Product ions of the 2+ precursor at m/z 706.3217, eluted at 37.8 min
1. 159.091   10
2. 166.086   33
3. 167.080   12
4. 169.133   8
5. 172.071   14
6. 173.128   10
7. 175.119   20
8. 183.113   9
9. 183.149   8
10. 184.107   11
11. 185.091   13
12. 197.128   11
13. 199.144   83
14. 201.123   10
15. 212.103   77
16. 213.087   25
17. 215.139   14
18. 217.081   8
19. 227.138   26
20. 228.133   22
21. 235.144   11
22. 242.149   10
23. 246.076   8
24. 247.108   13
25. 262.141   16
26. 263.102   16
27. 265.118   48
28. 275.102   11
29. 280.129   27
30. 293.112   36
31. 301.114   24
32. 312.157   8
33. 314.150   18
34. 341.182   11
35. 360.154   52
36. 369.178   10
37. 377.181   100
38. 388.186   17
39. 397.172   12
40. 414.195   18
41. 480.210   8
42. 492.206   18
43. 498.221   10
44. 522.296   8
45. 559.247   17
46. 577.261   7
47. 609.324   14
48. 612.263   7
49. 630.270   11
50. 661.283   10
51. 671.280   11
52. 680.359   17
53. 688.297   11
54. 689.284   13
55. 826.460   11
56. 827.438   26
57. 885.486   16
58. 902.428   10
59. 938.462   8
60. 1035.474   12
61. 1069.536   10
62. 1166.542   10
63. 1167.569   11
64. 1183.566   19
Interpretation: EYLNGELTDPNF
Posterior probability: 99%
Elemental formula: C63H90N14O23
Mass error: -1.0 ppm
Explained intensity: 39%
Backbone bonds with an ion: 6 of 11
Observed mass: 1410.629 Da
Identified fragments: {"y(1)": 166.086, "y(2)-NH3": 263.102, "a(2)": 265.118, "b(2)-H2O": 275.102, "y(2)": 280.129, "b(2)": 293.112, "int(NGE)": 301.114, "y(3)-NH3": 360.154, "y(3)": 377.181, "b(3)-H2O": 388.186, "int(LNGE)": 414.195, "y(4)": 492.206, "b(5)-H2O": 559.247, "b(5)": 577.261, "b(6)-H2O": 688.297, "b(6)-NH3": 689.284, "b(8)-H2O": 902.428}

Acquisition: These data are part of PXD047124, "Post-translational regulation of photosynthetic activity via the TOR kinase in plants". In terms of species, the sample is from Nicotiana benthamiana. Sample details: material: leaf; treatment: biotin labelling; time: 30 min; extract: streptavidin enrichment of biotinylated proteins. Digestion: trypsin. Tandem mass spectra were obtained on Q Exactive by means of HCD fragmentation.